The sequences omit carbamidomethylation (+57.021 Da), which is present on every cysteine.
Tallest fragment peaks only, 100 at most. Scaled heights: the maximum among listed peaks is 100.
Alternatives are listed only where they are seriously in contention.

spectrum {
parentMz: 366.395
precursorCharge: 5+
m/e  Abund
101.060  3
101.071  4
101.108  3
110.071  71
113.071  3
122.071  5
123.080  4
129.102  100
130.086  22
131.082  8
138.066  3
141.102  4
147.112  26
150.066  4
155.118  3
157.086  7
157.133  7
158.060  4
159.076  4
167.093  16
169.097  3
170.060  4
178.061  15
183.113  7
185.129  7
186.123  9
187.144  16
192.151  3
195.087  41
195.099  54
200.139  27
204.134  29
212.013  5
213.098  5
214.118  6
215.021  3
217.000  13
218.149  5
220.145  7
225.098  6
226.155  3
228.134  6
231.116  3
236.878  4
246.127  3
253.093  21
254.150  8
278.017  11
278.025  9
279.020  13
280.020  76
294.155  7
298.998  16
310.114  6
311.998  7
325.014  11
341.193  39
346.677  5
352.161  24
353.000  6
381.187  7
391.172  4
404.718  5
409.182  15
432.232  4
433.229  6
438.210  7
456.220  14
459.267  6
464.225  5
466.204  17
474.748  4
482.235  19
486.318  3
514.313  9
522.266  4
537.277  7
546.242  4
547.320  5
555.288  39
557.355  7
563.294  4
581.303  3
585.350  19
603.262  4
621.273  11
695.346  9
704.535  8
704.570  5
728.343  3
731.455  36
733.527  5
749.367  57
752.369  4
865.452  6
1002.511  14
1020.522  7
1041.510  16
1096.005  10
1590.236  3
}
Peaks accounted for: 147.112 -> y1 +K; 204.134 -> y2 +G; 341.193 -> y3 +H; 456.220 -> y4 +D; 555.288 -> y5 +V; 346.677 -> y6^2 +H; 749.367 -> y7 +G; 1020.522 -> y10 +GTI; 482.235 -> b4; 581.303 -> b5 +V; 695.346 -> b6 +N; 404.718 -> b7^2 +I; 865.452 -> b8 +G; 433.229 -> b8^2; 129.102 -> y1-H2O; 130.086 -> y1-NH3; 186.123 -> y2-H2O; 438.210 -> y4-H2O; 537.277 -> y5-H2O; 1002.511 -> y10-H2O; 464.225 -> b4-H2O; 563.294 -> b5-H2O; 474.748 -> b9-H2O^2; 294.155 -> internal GHV; 310.114 -> internal DHG; 352.161 -> internal DHV; 381.187 -> internal KDH; 409.182 -> internal GHVD; 466.204 -> internal DHVN; 101.108 -> immonium K; 110.071 -> immonium H
Proposed peptide: TKDHVNIGTIGHVDHGK (99%)
PTMs: none
Elemental formula: C78H126N26O25
Theoretical neutral mass: 1826.9387 Da
Explained intensity: 47%
Bonds covered: 12 of 16
Protein: Elongation factor Tu (tuf, P74227)
Residues: 9-25
Organism: Synechocystis sp.
Order taken from the database: T1-H4, T9-I10

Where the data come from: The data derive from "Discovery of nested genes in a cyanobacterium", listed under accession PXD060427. Organism of origin: Synechocystis sp. PCC 6803. High-density culture, rhamnose induction 24 h, bead lysis, DDM solubilisation, anti-FLAG M2 co-IP, FLAG peptide elution; Lys-C/trypsin digestion, StageTip cleanup; EASY-nLC 1200 C18 36 min gradient, Q Exactive HF DDA top7 HCD. Protease: trypsin. The instrument was Q Exactive HF. Where isotope peaks gave a fragment's charge, it was converted to its singly charged m/z.